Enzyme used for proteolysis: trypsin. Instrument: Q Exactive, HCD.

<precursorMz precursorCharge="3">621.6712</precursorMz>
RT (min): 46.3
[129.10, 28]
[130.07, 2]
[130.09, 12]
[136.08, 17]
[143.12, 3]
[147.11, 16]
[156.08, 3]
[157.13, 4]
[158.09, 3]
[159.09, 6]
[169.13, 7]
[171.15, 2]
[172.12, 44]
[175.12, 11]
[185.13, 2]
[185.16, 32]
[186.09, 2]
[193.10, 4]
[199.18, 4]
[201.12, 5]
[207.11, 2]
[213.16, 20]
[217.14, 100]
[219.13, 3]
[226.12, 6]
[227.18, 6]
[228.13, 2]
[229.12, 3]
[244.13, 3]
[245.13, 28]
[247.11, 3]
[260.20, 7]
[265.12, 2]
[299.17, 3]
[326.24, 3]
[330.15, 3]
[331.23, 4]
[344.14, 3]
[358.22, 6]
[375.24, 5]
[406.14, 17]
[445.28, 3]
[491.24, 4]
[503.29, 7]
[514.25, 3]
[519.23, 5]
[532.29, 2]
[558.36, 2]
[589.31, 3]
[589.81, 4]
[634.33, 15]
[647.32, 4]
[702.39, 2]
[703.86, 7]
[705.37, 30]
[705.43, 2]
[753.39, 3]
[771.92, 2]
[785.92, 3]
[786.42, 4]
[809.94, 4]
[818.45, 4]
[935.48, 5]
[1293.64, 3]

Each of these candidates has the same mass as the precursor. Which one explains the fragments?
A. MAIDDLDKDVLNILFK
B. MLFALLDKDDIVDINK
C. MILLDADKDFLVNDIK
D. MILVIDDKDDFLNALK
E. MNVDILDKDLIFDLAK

MILVIDDKDDFLNALK, labeled D. The number of matched b and y ions is 1 for A, 3 for B, 6 for C, 16 for D and 2 for E.

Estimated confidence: near certain
Annotation:
a2	217.14
y1-18	129.10
b2	245.13
y1	147.11
y1-17	130.09
y2	260.20
y12^2	703.86
b3	358.22
y8	935.48
y10^2	589.81
y11^2	647.32
y3	331.23
y14^2	809.94
y11	1293.64
y4	445.28
internal IDD	344.14
y13^2	753.39
internal ILV	326.24
internal LNA	299.17
y6	705.43
y5	558.36
y9^2	532.29